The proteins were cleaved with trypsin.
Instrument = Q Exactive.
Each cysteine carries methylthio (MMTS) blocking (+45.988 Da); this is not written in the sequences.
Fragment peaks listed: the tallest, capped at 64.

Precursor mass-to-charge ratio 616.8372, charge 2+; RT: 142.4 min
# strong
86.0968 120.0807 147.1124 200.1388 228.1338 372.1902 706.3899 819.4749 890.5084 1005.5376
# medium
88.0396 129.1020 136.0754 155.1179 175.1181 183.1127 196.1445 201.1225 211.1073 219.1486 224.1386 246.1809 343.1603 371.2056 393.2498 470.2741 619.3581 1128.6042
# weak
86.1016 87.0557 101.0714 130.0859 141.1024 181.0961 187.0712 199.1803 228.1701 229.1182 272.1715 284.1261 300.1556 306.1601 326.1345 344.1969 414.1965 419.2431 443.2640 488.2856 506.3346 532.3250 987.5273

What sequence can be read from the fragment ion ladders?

The precursor ion (m/z 616.8372, charge 2+) has a neutral mass of 1231.660 Da.

Take water plus a proton (19.018) as the start and read the y series from the C-terminus:
y1 175.1181: +156.1003 = R
y2 306.1601: +131.0420 = M
y3 419.2431: +113.0830 = L/I
y4 532.3250: +113.0819 = L/I
y5 619.3581: +87.0331 = S
y6 706.3899: +87.0318 = S
y7 819.4749: +113.0850 = L/I
y8 890.5084: +71.0335 = A
y9 1005.5376: +115.0292 = D
MH+ minus the last y ion: 227.13 = a gap consistent with A + R, or L/I + N, or Q + V

b-ion series, N-terminus onward, starting at 1.007 (a proton):
b2 228.1338: +227.1265 = a gap consistent with A + R, or L/I + N, or Q + V
b3 343.1603: +115.0265 = D
b4 414.1965: +71.0362 = A

From these steps alone: {227.1265}DALSSLLMR. Each L may be isoleucine.

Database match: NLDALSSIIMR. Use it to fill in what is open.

NL accounts for the 227.1265 gap (calc. 227.127).
The whole peptide comes to 1231.659 Da, against 1231.660 measured.

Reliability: 99%
Fragment ions: 86.0968: imm(L/I) | 87.0557: a1 | 88.0396: imm(D) | 175.1181: y1 | 183.1127: int(LS-18) | 187.0712: int(DA) | 200.1388: a2 | 201.1225: int(LS) | 211.1073: b2-17 | 228.1338: b2 | 229.1182: int(LD) | 300.1556: int(LDA) | 306.1601: y2 | 326.1345: b3-17 | 343.1603: b3 | 414.1965: b4 | 419.2431: y3 | 532.3250: y4 | 619.3581: y5 | 706.3899: y6 | 819.4749: y7 | 890.5084: y8 | 987.5273: y9-18 | 1005.5376: y9